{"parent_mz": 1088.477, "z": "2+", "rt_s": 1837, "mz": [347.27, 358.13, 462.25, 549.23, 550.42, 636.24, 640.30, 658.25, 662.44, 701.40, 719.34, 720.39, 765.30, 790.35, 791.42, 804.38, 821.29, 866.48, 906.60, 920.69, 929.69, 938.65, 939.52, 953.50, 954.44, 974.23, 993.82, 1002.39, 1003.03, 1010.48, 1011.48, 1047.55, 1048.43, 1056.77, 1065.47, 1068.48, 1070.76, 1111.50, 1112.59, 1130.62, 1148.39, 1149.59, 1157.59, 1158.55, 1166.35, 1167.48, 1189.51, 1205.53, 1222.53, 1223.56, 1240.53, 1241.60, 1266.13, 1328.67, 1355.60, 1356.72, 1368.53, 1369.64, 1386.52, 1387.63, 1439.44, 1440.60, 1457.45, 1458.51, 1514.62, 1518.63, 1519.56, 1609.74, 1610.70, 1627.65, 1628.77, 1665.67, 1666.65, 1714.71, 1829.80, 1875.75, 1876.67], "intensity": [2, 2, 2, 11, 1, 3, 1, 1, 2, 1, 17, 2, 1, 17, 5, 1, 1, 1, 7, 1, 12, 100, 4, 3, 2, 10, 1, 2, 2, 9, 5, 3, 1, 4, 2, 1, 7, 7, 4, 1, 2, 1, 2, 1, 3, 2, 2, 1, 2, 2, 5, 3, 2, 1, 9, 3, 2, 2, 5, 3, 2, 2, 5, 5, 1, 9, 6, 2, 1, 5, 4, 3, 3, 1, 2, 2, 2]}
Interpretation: [Carbamidomethyl]-DGAPLM[Oxidation]YDETGYAGLSDTAR [0.75]; else D[Carbamidomethyl]GAPLM[Oxidation]YDETGYAGLSDTAR [0.15]; else none of these [0.10]
From protein: Glutamine synthetase (glnA1, P9WN39)
Position in protein: 284-303
Protein's organism: Mycobacterium tuberculosis
Observed mass: 2174.939 Da
Interpreted peaks for the first candidate: 938.65 is y17++ | 719.34 is y7+ | 790.35 is y8+ | 929.69 is y17-H2O++ | 549.23 is y5+ | 974.23 is y18++ | 1010.48 is y10+ | 1355.60 is y13+ | 1518.63 is y14+ | 1111.50 is y11+ | 1519.56 is y14+ isotope | 1457.45 is b13+ | 1240.53 is y12+ | 791.42 is y8+ isotope | 1011.48 is y10+ isotope | 1386.52 is b12+ | 1458.51 is b13+ isotope | 1627.65 is b15+ | 1112.59 is y11+ isotope | 1628.77 is b15+ isotope | 1665.67 is y15+ | 1241.60 is y12+ isotope | 953.50 is y9+ | 1166.35 is b10+ | 1387.63 is b12+ isotope | 1356.72 is y13+ isotope | 1666.65 is y15+ isotope | 1065.47 is b9+ | 720.39 is y7+ isotope | 1148.39 is b10-H2O+ | 1439.44 is b13-H2O+ | 954.44 is y9+ isotope | 1002.39 is y19++ | 1368.53 is b12-H2O+ | 1440.60 is b13-H2O+ isotope | 1167.48 is b10+ isotope | 1149.59 is b10-H2O+ isotope | 1514.62 is b14+ | 1714.71 is b16+ | 550.42 is y5+ isotope

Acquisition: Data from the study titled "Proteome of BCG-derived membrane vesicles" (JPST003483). Sample origin: Mycobacterium tuberculosis variant bovis BCG. Recorded for this sample: strain: BCG; material: membrane vesicles; extract: SDS-PAGE in-gel tryptic digest. Digestion enzyme: trypsin. Instrument of acquisition: LTQ Orbitrap Velos Pro. Fragment masses are of low resolution, good to about 0.5 m/z.